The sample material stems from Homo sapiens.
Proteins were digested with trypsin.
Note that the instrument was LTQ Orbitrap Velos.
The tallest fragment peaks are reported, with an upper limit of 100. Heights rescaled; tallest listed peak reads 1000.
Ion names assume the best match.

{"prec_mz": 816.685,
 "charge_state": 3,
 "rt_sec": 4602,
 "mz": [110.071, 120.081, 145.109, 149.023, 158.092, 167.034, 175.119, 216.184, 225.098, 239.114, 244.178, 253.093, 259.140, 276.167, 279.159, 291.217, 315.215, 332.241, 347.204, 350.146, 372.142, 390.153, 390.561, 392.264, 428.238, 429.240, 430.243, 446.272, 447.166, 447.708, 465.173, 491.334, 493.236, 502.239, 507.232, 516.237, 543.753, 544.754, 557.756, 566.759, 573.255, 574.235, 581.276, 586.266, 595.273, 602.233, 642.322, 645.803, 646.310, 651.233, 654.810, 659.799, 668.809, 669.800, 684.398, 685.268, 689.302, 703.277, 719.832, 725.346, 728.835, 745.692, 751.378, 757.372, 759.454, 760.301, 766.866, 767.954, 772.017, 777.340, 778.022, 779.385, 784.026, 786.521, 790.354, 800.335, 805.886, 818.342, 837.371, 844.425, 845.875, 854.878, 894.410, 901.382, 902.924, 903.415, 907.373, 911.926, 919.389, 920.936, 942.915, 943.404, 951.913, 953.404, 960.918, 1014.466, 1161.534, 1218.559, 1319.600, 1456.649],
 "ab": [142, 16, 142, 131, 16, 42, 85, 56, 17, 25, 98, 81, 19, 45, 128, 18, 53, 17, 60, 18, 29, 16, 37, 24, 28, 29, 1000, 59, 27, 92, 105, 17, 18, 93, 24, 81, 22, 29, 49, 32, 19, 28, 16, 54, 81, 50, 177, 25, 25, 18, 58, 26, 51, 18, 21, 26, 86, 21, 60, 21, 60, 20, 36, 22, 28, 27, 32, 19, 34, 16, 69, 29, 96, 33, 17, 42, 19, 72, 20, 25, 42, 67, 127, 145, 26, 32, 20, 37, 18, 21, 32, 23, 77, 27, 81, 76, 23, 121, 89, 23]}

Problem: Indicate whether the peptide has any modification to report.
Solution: Yes. Modification(s): an iTRAQ 4-plex tag on the N-terminus, phosphorylation on T13 and phosphorylation on Y15.

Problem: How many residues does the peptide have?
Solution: The peptide has 19 residues.

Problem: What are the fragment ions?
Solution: {"y(1) +R": 175.119, "y(2) +T": 276.167, "y(3) +A": 347.204, "y(4) +V": 446.272, "y(5) +Y[+79.9663]": 689.302, "y(6) +E": 818.342, "b(1) +[+144.1021]-V": 244.178, "b(2) +A": 315.215, "b(3) +D": 430.243, "b(5) +PD": 642.322, "b(6) +H": 779.385, "b(7) +D": 894.410, "b(7)(2+)": 447.708, "b(8)(2+) +H": 516.237, "b(9)(2+) +T": 566.759, "b(10)(2+) +G": 595.273, "b(11)(2+) +F": 668.809, "b(12)(2+) +L": 725.346, "y(1)-NH3": 158.092, "y(2)-NH3": 259.140, "y(6)-H2O": 800.335, "y(7)-H3PO4": 901.382, "y(8)-H3PO4": 1014.466, "y(9)-H3PO4": 1161.534, "y(9)-H3PO4(2+)": 581.276, "y(10)-H3PO4": 1218.559, "y(11)-H3PO4": 1319.600, "y(12)-H3PO4": 1456.649, "y(12)-H3PO4(2+)": 728.835, "y(14)-H3PO4(2+)": 854.878, "y(16)-H3PO4(2+)": 960.918, "b(8)-H2O(2+)": 507.232, "b(9)-H2O(2+)": 557.756, "b(10)-H2O(2+)": 586.266, "b(11)-H2O(2+)": 659.799, "b(13)-H3PO4(2+)": 766.866, "a(1)": 216.184, "a(6)": 751.378, "precursor-H3PO4(3+)": 784.026, "internal DH-CO": 225.098, "internal HT": 239.114, "internal DH": 253.093, "internal PDH": 350.146, "internal HDH": 390.153, "internal DPDH": 465.173, "internal PDHDH": 602.233, "internal PDHDHT": 703.277, "imm H": 110.071, "imm F": 120.081, "whole tag": 145.109}

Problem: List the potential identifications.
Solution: [+144.1021]-VADPDHDHTGFLT[+79.9663]EY[+79.9663]VATR
How sure: 99%
Competing matches: n/a

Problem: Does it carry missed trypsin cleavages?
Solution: No, none.

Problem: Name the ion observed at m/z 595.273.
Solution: The peak at m/z 595.273 is assigned to b(10)(2+), which represents the first 10 residues (VADPDHDHTG), charge 2+.

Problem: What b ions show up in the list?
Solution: b1, b2, b3, b5, b6, b7, b8, b9, b10, b11 and b12.